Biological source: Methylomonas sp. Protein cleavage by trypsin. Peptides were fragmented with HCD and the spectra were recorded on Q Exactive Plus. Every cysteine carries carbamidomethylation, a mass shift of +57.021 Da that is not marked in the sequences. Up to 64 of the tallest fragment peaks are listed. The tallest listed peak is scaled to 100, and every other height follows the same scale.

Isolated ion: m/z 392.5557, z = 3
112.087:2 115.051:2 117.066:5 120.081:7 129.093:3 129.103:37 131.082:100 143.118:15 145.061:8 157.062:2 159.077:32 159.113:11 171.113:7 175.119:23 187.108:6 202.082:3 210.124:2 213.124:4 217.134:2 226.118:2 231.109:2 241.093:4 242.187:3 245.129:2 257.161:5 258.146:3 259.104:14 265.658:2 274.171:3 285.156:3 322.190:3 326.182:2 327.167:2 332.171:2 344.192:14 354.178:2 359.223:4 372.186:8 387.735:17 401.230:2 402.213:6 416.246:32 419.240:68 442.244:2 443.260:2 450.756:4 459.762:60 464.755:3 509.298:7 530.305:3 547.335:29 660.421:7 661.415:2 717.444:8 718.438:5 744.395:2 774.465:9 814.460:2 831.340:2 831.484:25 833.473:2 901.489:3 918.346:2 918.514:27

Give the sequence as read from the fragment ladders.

The precursor sits at m/z 392.5557 with charge 3+, so the neutral mass is 1174.645 Da.

Starting from water plus a proton (19.018), the y series reads from the C-terminus:
y1 175.119: +156.101 = R
y2 322.190: +147.071 = F
y3 419.240: +97.050 = P
y4 547.335: +128.095 = K
y5 660.421: +113.086 = L/I
y6 717.444: +57.023 = G
y7 774.465: +57.021 = G
y8 831.484: +57.019 = G
y9 918.514: +87.030 = S
Gap from the last y ion to MH+: 257.14 = possibly E + K, or R + T (order not shown)

b series, reading in from the N-terminus, initial value a proton (1.007):
b2 159.077: +158.070 = possibly A + S, or G + T (order not shown)
b3 258.146: +99.069 = V

Partial sequence: [gap 158.070]VSGGGLKPFR. L stands for leucine or isoleucine, which have the same mass.

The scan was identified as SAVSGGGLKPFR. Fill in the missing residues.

158.070 = SA (calculated 158.069)
The peptide's calculated mass is 1174.646 Da.

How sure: 99%
Labelled peaks: 112.087: imm(R-NH3) | 115.051: int(GG) | 117.066: int(SG-CO) | 120.081: imm(F) | 131.082: a2 | 143.118: int(AV-CO) | 145.061: int(SG) | 159.077: b2 | 159.113: int(VS-CO) | 171.113: int(AV) | 175.119: y1 | 187.108: int(VS) | 202.082: int(SGG) | 210.124: y3++ | 217.134: int(PF-CO) | 242.187: int(LK) | 245.129: int(PF) | 258.146: b3 | 259.104: int(SGGG) | 265.658: y4-NH3++ | 274.171: y4++ | 285.156: int(GGGL) | 322.190: y2 | 327.167: b4-H2O | 359.223: y6++ | 387.735: y7++ | 401.230: y3-H2O | 402.213: y3-NH3 | 416.246: y8++ | 419.240: y3 | 450.756: y9-H2O++ | 459.762: y9++ | 509.298: y10++ | 530.305: y4-NH3 | 547.335: y4 | 660.421: y5 | 717.444: y6 | 774.465: y7 | 814.460: y8-NH3 | 831.484: y8 | 901.489: y9-NH3 | 918.514: y9